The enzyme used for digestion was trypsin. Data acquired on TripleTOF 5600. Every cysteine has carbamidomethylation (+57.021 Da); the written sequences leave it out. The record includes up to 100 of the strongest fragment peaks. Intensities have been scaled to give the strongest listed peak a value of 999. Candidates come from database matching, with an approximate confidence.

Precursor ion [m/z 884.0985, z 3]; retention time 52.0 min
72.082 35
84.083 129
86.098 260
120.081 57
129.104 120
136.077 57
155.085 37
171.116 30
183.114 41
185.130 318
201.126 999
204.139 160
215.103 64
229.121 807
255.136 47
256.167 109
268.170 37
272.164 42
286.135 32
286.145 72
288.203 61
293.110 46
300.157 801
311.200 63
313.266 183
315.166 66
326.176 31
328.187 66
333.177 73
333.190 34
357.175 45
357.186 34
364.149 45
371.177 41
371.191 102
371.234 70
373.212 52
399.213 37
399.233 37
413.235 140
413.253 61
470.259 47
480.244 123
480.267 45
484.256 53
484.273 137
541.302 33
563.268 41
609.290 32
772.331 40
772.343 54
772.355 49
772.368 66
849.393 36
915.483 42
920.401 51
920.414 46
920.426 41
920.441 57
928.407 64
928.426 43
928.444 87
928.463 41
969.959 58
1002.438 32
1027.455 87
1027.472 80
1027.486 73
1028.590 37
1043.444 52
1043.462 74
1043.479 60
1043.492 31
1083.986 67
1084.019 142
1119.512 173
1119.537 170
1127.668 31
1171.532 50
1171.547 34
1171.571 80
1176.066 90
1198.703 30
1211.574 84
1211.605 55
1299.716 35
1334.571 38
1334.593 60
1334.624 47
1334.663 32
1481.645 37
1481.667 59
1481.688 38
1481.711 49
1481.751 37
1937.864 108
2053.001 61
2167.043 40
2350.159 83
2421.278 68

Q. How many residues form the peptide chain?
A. It contains 24 residues.

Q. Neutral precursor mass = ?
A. Using (m/z − 1.00728) × 3, the mass is 2649.274 Da.

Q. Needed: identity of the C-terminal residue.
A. K (lysine).

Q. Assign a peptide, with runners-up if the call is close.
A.
1. DIALALDVAASEFYKDGVYEFEGK, probability 99%

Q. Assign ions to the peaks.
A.
72.08 imm(V)
86.10 imm(L/I)
120.08 imm(F)
129.10 y1-H2O
136.08 imm(Y)
185.13 internal IA
201.13 a2
215.10 internal DV
229.12 b2
256.17 internal ALA
272.16 a3
300.16 b3
315.17 y3-H2O
328.19 internal LDV
333.18 y3
357.18 internal DVAA
364.15 internal SEF
413.24 b4
480.24 y4
484.27 b5
609.29 y5
772.36 y6
849.39 y14²⁺
920.43 y16²⁺
928.44 y8
969.96 y17²⁺
1027.47 y18²⁺
1043.46 y9
1084.02 y19²⁺
1119.54 y20²⁺
1171.57 y10
1176.07 y21²⁺
1211.61 y22²⁺
1334.62 y11
1481.69 y12
2167.04 y19

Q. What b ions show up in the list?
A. b2, b3, b4 and b5.

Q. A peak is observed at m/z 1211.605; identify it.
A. The peak at m/z 1211.605 belongs to y22²⁺, i.e. the last 22 residues (ALALDVAASEFYKDGVYEFEGK), charge 2+.